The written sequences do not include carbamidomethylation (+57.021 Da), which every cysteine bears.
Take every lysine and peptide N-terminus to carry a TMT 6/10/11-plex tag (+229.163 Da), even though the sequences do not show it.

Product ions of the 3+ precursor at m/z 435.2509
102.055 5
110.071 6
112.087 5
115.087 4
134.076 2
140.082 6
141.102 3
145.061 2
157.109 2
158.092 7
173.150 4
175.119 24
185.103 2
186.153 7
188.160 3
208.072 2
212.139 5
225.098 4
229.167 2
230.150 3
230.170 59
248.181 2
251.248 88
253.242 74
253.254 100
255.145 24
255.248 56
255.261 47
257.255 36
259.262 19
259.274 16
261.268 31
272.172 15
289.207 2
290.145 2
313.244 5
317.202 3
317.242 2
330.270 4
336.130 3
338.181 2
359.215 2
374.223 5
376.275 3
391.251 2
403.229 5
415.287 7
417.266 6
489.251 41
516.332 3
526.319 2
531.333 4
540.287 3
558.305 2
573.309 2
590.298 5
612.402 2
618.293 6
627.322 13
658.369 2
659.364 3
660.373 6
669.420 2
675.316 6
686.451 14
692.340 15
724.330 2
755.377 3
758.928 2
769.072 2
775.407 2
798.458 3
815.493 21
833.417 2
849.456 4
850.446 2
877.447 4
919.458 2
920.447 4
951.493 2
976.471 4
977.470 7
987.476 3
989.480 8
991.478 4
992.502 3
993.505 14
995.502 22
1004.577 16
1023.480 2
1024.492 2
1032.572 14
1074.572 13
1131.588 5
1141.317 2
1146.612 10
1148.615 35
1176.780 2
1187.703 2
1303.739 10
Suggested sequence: SGDEGKPR, confident, 99%
Molecular formula: C49[13C]8H96N14[15N]2O18 | Mass error: +0.9 ppm | Explained intensity: 27% | Bonds covered: 7 of 7 | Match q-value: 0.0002 | From protein: Methenyltetrahydrofolate synthase domain-containing protein (MGAL_10B085656, A0A8B6HRA5) | Protein positions: 393-400 | Measured neutral mass: 1302.731 Da
Interpreted peaks: immonium E at 102.055 | immonium R-NH3 at 112.087 | y1-H2O at 157.109 | y1-NH3 at 158.092 | y1 at 175.119 | cleaved tag at 230.170 | y2-NH3 at 255.145 | y2 at 272.172 | a1 at 289.207 | b1 at 317.202 | b2 at 374.223 | b3 at 489.251 | a4 at 590.298 | y3-NH3 at 612.402 | b4 at 618.293 | y4-NH3 at 669.420 | b5 at 675.316 | y4 at 686.451 | y5 at 815.493 | a6 at 1004.577 | b6 at 1032.572 | parent at 1303.739

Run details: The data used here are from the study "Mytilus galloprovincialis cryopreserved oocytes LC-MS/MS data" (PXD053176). Derived from Mytilus galloprovincialis. The protease used was trypsin. Note that the instrument was LTQ Orbitrap Elite.